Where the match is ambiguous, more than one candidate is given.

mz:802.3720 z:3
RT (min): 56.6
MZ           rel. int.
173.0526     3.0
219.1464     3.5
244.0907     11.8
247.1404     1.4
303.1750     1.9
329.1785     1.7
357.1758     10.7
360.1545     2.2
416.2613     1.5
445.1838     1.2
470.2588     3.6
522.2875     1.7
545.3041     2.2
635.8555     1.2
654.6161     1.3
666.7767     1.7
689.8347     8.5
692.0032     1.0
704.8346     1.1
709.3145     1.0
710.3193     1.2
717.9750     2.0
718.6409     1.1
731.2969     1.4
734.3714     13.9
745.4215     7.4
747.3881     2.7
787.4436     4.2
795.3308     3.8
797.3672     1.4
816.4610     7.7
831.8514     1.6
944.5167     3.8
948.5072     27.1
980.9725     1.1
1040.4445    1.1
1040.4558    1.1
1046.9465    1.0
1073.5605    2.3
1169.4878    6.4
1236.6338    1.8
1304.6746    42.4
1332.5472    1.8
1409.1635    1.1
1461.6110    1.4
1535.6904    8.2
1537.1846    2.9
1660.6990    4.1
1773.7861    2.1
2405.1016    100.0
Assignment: YHGSPPASNEEYEQALSEIGAR (prob. 0.99)
PTMs: none; Theoretical neutral mass: 2404.0931 Da; Mass error: +0.4 ppm; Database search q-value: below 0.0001; Measured neutral mass: 2404.094 Da; Order not fixed by the main ion series: Y1-S4, P5-A7, N9-E10, G20-R22
Peak identities: 303.1750: y3 +GAR, 416.2613: y4 +I, 545.3041: y5 +E, 745.4215: y7 +LS, 816.4610: y8 +A, 944.5167: y9 +Q, 1073.5605: y10 +E, 1236.6338: y11 +Y, 980.9725: y18^2+, 445.1838: b4, 710.3193: b7 +PPA, 797.3672: b8 +S, 1040.4445: b10 +NE, 1169.4878: b11 +E, 1332.5472: b12 +Y, 666.7767: b12^2+, 1461.6110: b13 +E, 731.2969: b13^2+, 795.3308: b14^2+ +Q, 1660.6990: b15 +A, 1773.7861: b16 +L, 2405.1016: precursor

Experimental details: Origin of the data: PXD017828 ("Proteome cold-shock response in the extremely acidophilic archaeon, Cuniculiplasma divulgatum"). Sample species: Cuniculiplasma divulgatum. The sample: strain: S5 (JCM 30642T); material: cells; medium: modified DSMZ medium 88. Protease used: trypsin.